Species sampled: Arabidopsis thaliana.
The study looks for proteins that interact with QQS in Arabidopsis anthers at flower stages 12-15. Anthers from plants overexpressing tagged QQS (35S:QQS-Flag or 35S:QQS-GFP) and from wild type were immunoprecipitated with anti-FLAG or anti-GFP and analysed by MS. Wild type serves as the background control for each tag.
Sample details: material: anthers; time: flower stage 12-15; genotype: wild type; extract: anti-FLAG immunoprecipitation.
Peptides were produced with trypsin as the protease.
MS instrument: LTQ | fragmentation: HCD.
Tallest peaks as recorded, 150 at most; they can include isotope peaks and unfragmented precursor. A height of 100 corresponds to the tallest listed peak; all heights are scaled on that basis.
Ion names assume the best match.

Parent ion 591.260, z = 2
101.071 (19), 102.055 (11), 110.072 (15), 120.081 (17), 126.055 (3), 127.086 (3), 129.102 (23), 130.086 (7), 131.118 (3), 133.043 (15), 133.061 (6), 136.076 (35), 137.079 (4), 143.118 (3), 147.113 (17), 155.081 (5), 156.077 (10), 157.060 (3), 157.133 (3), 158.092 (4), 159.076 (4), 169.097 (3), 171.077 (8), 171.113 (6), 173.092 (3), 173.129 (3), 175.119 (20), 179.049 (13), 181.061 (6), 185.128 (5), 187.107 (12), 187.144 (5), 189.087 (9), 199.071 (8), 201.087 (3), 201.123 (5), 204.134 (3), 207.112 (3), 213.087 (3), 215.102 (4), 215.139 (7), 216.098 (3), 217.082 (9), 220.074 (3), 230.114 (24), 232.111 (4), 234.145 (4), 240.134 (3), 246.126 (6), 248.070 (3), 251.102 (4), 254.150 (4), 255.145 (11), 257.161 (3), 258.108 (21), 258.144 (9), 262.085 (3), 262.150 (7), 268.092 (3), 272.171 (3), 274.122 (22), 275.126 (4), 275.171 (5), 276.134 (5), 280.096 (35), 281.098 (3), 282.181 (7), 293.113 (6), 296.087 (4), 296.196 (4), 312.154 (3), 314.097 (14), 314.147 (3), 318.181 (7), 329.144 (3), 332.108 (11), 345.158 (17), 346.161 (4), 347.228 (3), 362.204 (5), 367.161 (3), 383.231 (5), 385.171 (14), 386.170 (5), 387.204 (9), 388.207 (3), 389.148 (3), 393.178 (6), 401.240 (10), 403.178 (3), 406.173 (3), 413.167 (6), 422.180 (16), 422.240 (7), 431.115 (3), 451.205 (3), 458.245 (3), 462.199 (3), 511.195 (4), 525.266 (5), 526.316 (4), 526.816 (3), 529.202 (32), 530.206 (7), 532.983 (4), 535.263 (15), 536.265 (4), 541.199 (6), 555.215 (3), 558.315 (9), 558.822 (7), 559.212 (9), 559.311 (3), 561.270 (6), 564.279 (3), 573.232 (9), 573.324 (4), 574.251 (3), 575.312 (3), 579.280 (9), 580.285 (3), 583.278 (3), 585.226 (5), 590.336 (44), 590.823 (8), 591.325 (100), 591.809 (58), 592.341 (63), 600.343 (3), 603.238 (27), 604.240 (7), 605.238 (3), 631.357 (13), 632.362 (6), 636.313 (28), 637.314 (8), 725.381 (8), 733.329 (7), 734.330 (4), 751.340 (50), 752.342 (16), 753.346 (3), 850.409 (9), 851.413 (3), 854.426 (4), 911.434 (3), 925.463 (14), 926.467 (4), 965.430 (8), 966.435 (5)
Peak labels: 102.06 a1 | 133.04 immonium C(cam) | 158.09 y1-NH3 | 175.12 y1 | 189.09 a2 | 199.07 b2-H2O | 217.08 b2 | 262.15 y2 | 314.10 b3-H2O | 332.11 b3 | 367.16 y6-H2O++ | 413.17 b4-H2O | 422.18 y3 | 462.20 internal TLC(+57.02)S | 535.26 y4 | 536.27 y4 isotope | 636.31 y5 | 637.31 y5 isotope | 733.33 y6-H2O | 734.33 y6-H2O isotope | 751.34 y6 | 752.34 y6 isotope | 753.35 y6 2nd isotope | 850.41 y7 | 851.41 y7 isotope | 965.43 y8 | 966.44 y8 isotope
Call: ESDVDTLC(+57.02)SR
Assignment confidence: very high, 99%
Not ruled out: none found
Modified residues: carbamidomethylation on C8
Monoisotopic mass: 1180.5030 Da
Matched intensity: 21%
Backbone bonds with an ion: 8 of 9
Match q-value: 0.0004
Measured neutral mass: 1180.505 Da
Residues the ladder does not order: E1-S2